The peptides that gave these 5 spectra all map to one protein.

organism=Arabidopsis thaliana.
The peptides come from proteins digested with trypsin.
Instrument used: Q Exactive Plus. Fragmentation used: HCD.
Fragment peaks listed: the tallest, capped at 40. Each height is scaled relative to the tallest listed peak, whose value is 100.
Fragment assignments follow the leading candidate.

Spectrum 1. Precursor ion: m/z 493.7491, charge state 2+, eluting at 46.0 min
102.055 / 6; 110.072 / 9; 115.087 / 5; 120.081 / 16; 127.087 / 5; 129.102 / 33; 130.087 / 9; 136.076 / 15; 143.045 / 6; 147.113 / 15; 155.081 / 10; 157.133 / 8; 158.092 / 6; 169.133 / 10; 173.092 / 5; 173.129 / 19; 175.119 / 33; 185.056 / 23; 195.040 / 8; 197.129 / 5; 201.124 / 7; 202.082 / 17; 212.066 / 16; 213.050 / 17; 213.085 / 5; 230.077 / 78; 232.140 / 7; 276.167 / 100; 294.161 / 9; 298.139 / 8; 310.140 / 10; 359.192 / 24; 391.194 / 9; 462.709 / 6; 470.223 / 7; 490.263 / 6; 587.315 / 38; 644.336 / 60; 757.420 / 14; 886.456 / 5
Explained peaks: y1 at 175.119, y2 at 276.167, y3 at 391.194, y4 at 490.263, y5 at 587.315, y5 2+ at 294.161, y6 at 644.336, y7 at 757.420, b2 at 230.077, y1-NH3 at 158.092, b2-H2O at 212.066, b2-NH3 at 213.050, a2 at 202.082, int. GP-CO at 127.087, int. GP at 155.081, int. PV-CO at 169.133, int. PV at 197.129
Suggested sequence: DNLGPVDTR
How sure: near certain

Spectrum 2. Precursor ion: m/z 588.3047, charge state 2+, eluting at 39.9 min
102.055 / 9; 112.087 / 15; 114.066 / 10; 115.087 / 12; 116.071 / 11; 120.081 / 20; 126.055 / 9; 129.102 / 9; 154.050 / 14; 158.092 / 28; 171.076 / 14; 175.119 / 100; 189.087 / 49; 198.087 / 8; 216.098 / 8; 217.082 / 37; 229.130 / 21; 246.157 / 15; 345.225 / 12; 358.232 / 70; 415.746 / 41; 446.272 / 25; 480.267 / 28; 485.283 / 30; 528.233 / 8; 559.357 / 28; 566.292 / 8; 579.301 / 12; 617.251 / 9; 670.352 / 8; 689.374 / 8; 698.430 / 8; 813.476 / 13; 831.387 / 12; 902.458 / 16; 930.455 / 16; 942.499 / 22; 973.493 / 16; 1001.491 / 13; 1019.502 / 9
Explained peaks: y1 at 175.119, y2 at 246.157, y3 at 345.225, y4 at 446.272, y5 at 559.357, y6 2+ at 358.232, y7 2+ at 415.746, y8 2+ at 480.267, b2 at 217.082, b5 at 617.251, b7 at 831.387, b8 at 930.455, b9 at 1001.491, y1-NH3 at 158.092, y2-NH3 at 229.130, y6-NH3 at 698.430, y8-NH3 at 942.499, a2 at 189.087, a8 at 902.458, a9 at 973.493, precursor-H2O 2+ at 579.301, imm E at 102.055, imm R-NH3 at 112.087
Suggested sequence: SEEDRLTVAR
How sure: near certain

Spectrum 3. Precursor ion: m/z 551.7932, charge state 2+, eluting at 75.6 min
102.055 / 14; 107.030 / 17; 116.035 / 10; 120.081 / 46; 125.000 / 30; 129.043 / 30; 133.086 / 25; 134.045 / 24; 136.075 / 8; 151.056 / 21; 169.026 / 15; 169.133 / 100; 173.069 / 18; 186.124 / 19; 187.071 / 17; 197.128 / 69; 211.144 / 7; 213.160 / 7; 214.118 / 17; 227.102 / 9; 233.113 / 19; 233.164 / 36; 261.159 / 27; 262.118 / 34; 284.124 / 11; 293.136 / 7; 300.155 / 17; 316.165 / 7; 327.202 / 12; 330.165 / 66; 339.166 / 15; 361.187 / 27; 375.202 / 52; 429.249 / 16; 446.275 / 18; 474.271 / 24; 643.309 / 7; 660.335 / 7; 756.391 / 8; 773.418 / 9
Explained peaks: y1 at 134.045, y2 at 233.113, y3 at 330.165, b2 at 261.159, b3 at 375.202, b4 at 474.271, b7 at 773.418, y1-H2O at 116.035, b7-NH3 at 756.391, a2 at 233.164, a4 at 446.275, int. GEP at 284.124, int. LGE at 300.155, int. NVL at 327.202, int. FNV at 361.187, imm E at 102.055, imm F at 120.081
Suggested sequence: IFNVLGEPVD
How sure: near certain

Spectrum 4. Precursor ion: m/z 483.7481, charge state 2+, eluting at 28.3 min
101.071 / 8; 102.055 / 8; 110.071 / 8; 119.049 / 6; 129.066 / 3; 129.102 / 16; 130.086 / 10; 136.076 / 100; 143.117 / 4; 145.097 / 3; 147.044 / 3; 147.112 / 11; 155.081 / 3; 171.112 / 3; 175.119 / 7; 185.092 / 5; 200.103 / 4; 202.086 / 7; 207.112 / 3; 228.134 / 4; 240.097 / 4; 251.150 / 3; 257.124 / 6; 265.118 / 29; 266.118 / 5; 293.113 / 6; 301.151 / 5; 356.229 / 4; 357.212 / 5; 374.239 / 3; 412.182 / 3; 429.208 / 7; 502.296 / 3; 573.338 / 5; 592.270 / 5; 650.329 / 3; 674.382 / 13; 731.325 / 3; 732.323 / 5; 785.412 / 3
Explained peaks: y1 at 147.112, y3 at 374.239, y4 at 502.296, y5 at 573.338, y6 at 674.382, b2 at 293.113, y1-H2O at 129.102, y1-NH3 at 130.086, y3-H2O at 356.229, y3-NH3 at 357.212, y7-H2O at 785.412, a2 at 265.118, int. AQ at 200.103, int. QV at 228.134, int. QQ at 257.124, int. TAQ at 301.151, int. TAQQ at 429.208, imm Q at 101.071, imm E at 102.055, imm Y at 136.076
Suggested sequence: YETAQQVK
How sure: near certain

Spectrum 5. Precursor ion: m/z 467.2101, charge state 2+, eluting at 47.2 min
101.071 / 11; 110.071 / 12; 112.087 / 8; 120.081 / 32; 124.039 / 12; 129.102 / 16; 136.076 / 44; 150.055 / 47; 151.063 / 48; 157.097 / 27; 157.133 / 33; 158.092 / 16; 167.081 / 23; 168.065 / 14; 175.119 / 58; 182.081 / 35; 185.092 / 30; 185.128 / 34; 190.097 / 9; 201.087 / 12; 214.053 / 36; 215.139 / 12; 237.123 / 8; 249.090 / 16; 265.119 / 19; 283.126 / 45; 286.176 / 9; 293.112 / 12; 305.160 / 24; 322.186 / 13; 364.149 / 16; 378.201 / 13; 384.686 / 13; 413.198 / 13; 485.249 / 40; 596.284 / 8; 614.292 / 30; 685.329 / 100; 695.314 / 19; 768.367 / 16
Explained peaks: y1 at 175.119, y2 at 322.186, y3 at 485.249, y4 at 614.292, y5 at 685.329, b2 at 249.090, y1-NH3 at 158.092, y2-NH3 at 305.160, y4-H2O at 596.284, y6-CH4SO at 768.367, b2-CH4SO at 185.092, int. AEY at 364.149, imm R-NH3 at 112.087, imm F at 120.081, imm Y at 136.076
Suggested sequence: TM[Oxidation]AEYFR
How sure: near certain

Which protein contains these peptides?
ATP synthase subunit beta, chloroplastic (atpB, P19366).

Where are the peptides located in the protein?
IFNVLGEPVD (110-119), DNLGPVDTR (119-127), TMAEYFR (255-261), YETAQQVK (385-392), SEEDRLTVAR (414-423).

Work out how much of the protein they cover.
43/498 residues (9%).